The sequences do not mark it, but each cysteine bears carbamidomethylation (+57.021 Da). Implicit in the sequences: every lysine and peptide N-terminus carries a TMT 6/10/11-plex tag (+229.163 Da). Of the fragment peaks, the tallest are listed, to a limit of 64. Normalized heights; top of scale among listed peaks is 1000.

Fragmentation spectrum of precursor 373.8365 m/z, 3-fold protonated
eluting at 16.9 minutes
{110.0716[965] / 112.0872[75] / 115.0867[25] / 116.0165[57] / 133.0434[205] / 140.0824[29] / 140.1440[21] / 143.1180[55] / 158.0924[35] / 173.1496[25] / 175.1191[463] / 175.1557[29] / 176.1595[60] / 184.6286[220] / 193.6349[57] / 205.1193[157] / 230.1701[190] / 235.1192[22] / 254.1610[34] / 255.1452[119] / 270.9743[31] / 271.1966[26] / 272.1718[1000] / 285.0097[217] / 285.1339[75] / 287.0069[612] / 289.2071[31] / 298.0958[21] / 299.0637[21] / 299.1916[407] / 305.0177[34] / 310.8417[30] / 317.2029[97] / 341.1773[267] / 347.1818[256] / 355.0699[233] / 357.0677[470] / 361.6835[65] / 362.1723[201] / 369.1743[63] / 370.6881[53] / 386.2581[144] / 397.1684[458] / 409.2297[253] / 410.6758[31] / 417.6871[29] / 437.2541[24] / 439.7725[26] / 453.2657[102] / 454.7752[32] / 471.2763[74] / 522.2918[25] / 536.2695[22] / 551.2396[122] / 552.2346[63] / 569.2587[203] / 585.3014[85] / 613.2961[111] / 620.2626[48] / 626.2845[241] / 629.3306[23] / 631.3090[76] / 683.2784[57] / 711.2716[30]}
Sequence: S(+79.97)PGCHPR
Posterior probability: 0.99
Modified residues: phosphorylation on S1
Chemical formula: C40[13C]4H72N14[15N]O15PS
Calculated mass: 1118.4895 Da
Mass error: -1.6 ppm
Explained intensity: 59%
Bonds covered: 6 of 6
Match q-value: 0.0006
Measured neutral mass: 1118.488 Da
Order taken from the database: none
Marked peaks: 110.07 imm(H), 112.09 imm(R-17), 133.04 imm(C(cam)), 158.09 y(1)-17, 175.12 y(1), 205.12 y(3)^2+, 230.17 tag ion, 235.12 int. HP, 254.16 y(2)-18, 255.15 y(2)-17, 272.17 y(2), 285.13 y(4)^2+, 298.10 int. CH, 341.18 parent-98^3+, 362.17 y(6)^2+, 369.17 a(1), 397.17 b(1), 409.23 y(3), 453.27 b(3)-98, 551.24 b(3), 552.23 y(4)-17, 569.26 y(4), 613.30 b(4)-98, 626.28 y(5), 683.28 a(4), 711.27 b(4)

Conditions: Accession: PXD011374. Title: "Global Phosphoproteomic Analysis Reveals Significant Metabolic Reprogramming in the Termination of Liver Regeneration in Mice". The material is from Mus musculus. Recorded for this sample: material: liver; extract: phosphopeptides (IMAC enrichment). Cleaved with trypsin. The peptide ions were fragmented by HCD; the mass spectrometer was Q Exactive Plus.